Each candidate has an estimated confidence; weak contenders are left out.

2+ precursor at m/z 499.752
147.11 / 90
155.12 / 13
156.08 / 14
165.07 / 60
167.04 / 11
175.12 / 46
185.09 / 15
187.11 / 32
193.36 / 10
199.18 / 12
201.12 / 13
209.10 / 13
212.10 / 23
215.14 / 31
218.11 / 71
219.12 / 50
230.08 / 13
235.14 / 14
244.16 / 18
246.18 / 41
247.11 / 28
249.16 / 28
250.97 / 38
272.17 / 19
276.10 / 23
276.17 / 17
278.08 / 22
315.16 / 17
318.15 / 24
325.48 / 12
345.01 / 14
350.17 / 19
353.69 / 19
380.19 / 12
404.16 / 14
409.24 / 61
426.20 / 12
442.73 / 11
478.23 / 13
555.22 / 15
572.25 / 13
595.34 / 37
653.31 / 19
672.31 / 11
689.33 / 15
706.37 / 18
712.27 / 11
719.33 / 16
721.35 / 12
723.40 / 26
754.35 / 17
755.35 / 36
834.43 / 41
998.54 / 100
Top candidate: M(+15.99)QQSVYVK (almost certain, 99%)
Modifications: oxidation on M1; Calculated monoisotopic mass: 997.4903 Da; Bonds covered: 5 of 7; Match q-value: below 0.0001; Species: Homo sapiens; Residues whose order the peaks leave open: M1-Q2, S4-V5
Fragment ions: y1 147.11; b2-CH4SO 212.10; y2 246.18; b2 276.10; internal-QSV 315.16; internal-SVY 350.17; y6-NH3^2+ 353.69; b3 404.16; y3 409.24; internal-QSVY 478.23; b5-H2O 572.25; y5 595.34; y6-NH3 706.37; y6 723.40; y7-NH3 834.43

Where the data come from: The sample material stems from Homo sapiens. Conditions of this sample: material: cells; extract: streptavidin pull-down of biotinylated proteins. The peptides result from digestion with trypsin. The data come from Q Exactive HF. Multiply charged fragments may be listed at their singly charged m/z, since the data were charge-deconvoluted.